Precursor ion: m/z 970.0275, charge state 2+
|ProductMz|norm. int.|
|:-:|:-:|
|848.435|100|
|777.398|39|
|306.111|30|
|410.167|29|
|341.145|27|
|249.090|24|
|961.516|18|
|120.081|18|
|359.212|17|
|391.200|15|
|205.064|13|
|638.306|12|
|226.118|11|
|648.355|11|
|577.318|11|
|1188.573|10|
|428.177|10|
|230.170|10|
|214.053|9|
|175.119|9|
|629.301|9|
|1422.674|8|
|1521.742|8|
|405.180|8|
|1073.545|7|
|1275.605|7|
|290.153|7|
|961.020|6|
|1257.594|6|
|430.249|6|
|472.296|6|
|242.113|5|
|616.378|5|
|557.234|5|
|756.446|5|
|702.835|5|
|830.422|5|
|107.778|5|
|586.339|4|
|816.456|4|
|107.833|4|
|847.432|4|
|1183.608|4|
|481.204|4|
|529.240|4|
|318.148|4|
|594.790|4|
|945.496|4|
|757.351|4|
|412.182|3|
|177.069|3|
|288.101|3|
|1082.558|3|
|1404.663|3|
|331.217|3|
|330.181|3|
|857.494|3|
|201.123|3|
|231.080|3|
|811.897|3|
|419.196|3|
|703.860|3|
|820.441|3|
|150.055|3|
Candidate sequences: {"(tmt)-ELNGLTHEAETLLNR": "99%"}
Monoisotopic mass: 1938.0373 Da
Precursor mass error: +1.6 ppm
Intensity explained: 17%
Backbone bonds with an ion: 9 of 14
Species: Oceanidesulfovibrio marinus
Residues the ladder does not order: G4-L5, A9-E10, T11-N14
Peak annotations: {"175.12": "y1", "230.17": "tag ion", "331.22": "a1", "359.21": "b1", "472.30": "b2", "586.34": "b3", "616.38": "y5", "703.86": "b11-H2O++", "756.45": "b5", "816.46": "y7", "857.49": "b6", "945.50": "y8", "961.02": "prec-H2O++", "961.52": "prec-NH3++", "1082.56": "y9", "1183.61": "y10"}

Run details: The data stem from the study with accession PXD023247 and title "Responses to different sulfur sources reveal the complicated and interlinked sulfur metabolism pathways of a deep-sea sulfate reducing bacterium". The sample originates from Oceanidesulfovibrio marinus. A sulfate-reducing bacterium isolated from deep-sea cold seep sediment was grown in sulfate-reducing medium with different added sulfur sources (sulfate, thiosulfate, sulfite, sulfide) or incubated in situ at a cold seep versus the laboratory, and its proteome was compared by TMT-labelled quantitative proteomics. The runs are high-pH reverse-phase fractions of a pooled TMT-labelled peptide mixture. Conditions of this sample: run type: fraction series; strain: CS1; material: cells. Proteolysis: trypsin. The instrument was Q Exactive Plus, and the fragmentation method was HCD.